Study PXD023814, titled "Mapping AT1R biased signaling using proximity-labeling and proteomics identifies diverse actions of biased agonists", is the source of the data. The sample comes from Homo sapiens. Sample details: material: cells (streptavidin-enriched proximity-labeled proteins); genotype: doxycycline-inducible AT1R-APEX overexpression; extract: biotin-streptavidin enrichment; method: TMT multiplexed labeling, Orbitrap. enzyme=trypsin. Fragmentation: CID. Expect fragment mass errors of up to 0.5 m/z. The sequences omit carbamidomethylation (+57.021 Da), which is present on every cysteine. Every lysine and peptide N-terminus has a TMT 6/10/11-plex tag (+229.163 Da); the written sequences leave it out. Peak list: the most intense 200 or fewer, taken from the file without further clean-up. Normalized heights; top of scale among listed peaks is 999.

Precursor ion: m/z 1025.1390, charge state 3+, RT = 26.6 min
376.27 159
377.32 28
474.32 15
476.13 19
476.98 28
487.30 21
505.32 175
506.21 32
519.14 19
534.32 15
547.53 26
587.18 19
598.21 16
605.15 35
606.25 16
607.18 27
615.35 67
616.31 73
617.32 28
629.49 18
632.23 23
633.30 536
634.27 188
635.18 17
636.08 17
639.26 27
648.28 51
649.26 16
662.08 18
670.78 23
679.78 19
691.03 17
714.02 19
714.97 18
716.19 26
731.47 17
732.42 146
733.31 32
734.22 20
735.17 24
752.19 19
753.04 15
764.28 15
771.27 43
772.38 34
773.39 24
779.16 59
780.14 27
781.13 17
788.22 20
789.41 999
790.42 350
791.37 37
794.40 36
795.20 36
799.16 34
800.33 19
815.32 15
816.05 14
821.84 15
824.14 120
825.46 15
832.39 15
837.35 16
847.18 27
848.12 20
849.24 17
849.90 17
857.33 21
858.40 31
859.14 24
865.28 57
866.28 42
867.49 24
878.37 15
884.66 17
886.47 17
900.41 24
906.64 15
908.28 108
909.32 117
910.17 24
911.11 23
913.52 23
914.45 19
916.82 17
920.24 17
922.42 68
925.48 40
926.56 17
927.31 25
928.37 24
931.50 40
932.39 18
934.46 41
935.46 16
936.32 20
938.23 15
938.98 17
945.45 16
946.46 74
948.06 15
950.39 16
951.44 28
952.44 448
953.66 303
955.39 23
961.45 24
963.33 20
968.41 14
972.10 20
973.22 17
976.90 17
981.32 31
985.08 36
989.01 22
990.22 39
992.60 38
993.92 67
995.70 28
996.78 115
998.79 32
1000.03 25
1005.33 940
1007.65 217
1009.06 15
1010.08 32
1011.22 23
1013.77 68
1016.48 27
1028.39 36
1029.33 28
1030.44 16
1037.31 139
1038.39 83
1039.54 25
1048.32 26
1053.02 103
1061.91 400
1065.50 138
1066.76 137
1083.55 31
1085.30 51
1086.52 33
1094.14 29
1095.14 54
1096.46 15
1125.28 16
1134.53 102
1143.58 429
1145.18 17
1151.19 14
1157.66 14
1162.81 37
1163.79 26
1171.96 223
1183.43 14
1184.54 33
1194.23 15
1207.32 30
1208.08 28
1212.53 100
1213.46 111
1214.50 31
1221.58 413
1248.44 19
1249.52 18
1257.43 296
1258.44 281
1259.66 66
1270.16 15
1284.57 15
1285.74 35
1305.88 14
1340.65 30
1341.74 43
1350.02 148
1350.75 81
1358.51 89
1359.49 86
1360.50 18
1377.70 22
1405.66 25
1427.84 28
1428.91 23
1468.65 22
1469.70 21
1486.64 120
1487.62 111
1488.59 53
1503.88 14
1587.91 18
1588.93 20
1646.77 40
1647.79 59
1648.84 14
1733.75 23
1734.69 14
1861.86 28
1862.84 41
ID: CEEMEEGYTQCSQFLYGVQEK (firm, 99%)
Modified residues: only the fixed ones; Chemical formula: C126[13C]8H203N29[15N]2O45S3; Mass error: +1.0 ppm; Matched intensity: 56%; Source protein: Apoptosis-stimulating of p53 protein 2 (TP53BP2, Q13625); Position in protein: 1033-1053; Taxon: Homo sapiens; Residues whose order the peaks leave open: C1-E3, M4-E5, G7-Y8
Peaks accounted for: y1 (376.27), y1 13C (377.32), y2-H2O (487.30), y2 (505.32), y2 13C (506.21), y3-H2O (615.35), y3-NH3 (616.31), y3-NH3 13C (617.32), y3 (633.30), y3 13C (634.27), b3 (648.28), b3 13C (649.26), y4 (732.42), y4 13C (733.31), y5 (789.41), y5 13C (790.42), y11++ (794.40), b11++ (824.14), b5 (908.28), y13++ (909.32), y6-H2O (934.46), y6-H2O 13C (935.46), y6 (952.44), b14++ (1005.33), b6 (1037.31), b6 13C (1038.39), b15++ (1061.91), y7 (1065.50), y16++ (1083.55), b17++ (1171.96), y8 (1212.53), y18++ (1213.46), b8 (1257.43), b8 13C (1258.44), y9 (1340.65), b20++ (1350.02), b9 (1358.51), b9 13C (1359.49), y10 (1427.84), y10 13C (1428.91), b10 (1486.64), b10 13C (1487.62), b12 (1733.75), b12 13C (1734.69)